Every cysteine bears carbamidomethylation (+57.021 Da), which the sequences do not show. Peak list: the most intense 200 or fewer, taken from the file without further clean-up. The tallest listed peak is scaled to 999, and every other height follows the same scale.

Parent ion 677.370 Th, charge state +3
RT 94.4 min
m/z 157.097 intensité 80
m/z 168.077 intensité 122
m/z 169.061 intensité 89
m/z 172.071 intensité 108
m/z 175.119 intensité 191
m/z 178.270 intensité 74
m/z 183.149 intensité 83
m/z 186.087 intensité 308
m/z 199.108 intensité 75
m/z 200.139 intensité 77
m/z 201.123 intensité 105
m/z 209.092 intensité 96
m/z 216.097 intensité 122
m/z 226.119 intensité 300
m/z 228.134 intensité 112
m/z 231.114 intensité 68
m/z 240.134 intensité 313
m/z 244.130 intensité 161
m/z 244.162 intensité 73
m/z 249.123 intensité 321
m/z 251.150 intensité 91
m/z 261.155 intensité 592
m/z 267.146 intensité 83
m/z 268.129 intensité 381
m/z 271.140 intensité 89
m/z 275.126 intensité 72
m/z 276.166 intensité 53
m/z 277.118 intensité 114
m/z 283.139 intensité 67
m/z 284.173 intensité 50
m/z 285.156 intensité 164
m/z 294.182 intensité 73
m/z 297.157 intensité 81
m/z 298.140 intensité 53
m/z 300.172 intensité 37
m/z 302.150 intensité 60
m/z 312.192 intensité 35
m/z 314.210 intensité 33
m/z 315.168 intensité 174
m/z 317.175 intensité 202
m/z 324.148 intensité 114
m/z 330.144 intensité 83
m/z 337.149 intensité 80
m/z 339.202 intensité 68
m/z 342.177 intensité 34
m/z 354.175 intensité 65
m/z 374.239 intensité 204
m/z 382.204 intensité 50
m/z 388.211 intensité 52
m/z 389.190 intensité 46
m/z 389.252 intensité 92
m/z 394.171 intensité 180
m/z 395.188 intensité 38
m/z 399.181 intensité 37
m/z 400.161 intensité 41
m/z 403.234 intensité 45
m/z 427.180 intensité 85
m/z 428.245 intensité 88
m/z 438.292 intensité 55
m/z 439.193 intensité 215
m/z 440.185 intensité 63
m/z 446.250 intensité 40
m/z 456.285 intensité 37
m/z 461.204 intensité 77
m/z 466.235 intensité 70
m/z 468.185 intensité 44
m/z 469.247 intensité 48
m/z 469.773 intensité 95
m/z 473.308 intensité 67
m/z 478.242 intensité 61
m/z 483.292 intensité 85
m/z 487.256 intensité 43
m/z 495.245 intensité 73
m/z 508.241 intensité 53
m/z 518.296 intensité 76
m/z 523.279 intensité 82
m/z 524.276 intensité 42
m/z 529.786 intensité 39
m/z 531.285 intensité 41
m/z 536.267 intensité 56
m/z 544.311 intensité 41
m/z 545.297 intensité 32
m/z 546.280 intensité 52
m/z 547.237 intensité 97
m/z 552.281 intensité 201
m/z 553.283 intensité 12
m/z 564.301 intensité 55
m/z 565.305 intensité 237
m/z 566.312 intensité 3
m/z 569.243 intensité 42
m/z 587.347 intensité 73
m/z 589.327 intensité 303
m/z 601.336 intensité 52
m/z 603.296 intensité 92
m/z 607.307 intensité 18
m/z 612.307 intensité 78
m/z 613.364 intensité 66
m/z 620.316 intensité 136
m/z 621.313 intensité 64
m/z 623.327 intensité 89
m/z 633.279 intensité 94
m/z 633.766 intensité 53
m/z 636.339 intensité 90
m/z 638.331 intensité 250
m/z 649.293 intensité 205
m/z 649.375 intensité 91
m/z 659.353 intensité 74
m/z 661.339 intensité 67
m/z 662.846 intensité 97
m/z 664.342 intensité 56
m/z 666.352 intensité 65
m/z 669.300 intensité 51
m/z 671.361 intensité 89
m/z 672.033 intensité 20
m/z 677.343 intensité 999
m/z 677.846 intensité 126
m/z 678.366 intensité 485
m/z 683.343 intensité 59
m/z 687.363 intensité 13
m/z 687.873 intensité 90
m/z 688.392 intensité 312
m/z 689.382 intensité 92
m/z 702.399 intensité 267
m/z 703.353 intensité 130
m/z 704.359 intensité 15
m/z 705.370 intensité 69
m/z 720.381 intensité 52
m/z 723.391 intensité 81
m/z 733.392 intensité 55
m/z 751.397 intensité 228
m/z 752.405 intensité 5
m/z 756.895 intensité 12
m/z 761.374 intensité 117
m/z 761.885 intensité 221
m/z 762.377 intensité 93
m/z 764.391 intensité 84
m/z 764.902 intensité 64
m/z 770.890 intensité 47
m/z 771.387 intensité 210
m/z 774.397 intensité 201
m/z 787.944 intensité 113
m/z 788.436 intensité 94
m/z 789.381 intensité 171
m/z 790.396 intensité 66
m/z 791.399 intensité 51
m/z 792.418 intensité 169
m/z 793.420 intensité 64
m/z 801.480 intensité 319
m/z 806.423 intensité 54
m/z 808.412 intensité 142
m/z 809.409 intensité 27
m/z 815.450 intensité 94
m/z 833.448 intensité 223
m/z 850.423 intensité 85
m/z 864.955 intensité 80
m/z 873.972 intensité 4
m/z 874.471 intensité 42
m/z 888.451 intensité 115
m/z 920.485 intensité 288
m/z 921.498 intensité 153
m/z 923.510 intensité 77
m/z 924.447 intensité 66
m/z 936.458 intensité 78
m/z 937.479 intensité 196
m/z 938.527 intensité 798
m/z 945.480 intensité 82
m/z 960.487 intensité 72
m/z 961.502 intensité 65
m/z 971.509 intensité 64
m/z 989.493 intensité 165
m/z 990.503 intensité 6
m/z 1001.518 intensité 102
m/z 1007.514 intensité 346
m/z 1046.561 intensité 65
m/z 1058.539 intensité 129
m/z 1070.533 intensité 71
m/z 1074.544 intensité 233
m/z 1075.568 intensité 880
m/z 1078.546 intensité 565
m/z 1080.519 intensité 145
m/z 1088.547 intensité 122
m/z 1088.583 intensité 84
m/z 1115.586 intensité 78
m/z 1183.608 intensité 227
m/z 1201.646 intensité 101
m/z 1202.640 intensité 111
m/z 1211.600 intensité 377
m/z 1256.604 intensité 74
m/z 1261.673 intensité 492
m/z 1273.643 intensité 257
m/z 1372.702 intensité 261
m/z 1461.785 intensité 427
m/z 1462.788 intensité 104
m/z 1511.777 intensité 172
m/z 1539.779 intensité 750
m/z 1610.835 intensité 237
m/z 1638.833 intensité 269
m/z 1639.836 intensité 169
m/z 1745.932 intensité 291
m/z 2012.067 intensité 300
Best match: QGVGNLSIWHHLTNVLNK [confident, 99%]
Monoisotopic mass: 2029.0857 Da
Share of listed intensity explained: 37%
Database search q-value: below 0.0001
Residues whose order the peaks leave open: Q1-G2, W9-H10, N17-K18
Peak annotations:
int(GV)	157.10
b2-H2O	168.08
b2-NH3	169.06
int(GN)	172.07
b2	186.09
int(NL-CO)	200.14
int(LS)	201.12
int(TN)	216.10
int(NL)	228.13
y2-NH3	244.13
int(HL)	251.15
y2	261.16
b3-H2O	267.15
b3-NH3	268.13
int(VGN)	271.14
int(HH)	275.13
b3	285.16
y5^2	294.18
int(NLS-H2O)	297.16
int(IW)	300.17
int(NLS)	315.17
b4	342.18
y3	374.24
b5-NH3	439.19
y4-NH3	456.29
int(WHH)	461.20
y8^2	469.77
y4	473.31
y9-NH3^2	529.79
b6-NH3	552.28
b6-NH3 M+1	553.28
y5	587.35
b7-H2O	638.33
b12-H2O^2	662.85
prec-H2O^3	671.36
y11^2	687.87
y6	688.39
b8-H2O	751.40
b8-H2O M+1	752.41
b14-NH3^2	770.89
y13^2	787.94
y7	801.48
y15-NH3^2	864.96
b9-H2O	937.48
y8	938.53
b10-H2O	1074.54
b11-H2O	1211.60
y10	1261.67
y12	1461.79
y12 M+1	1462.79
b14-H2O	1539.78
b15-H2O	1638.83
b15-H2O M+1	1639.84
y15	1745.93
Likely co-fragmented peptide: EFASSMIAELTR, charge 2, m/z 677.84; its peaks: y1 175.12, y2 276.17, b2 277.12, y3 389.25, y5 589.33, y7 833.45, y8 920.49, y9 1007.51, y10 1078.55

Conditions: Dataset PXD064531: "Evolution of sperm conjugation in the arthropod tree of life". The sample: organism: Cuerna striata; material: spermatostyles (pooled from several males); extract: SDS-PAGE gel slice, in-gel tryptic digest; fraction: gel slice 2. Protease: trypsin. Spectra were acquired on Orbitrap Fusion Lumos.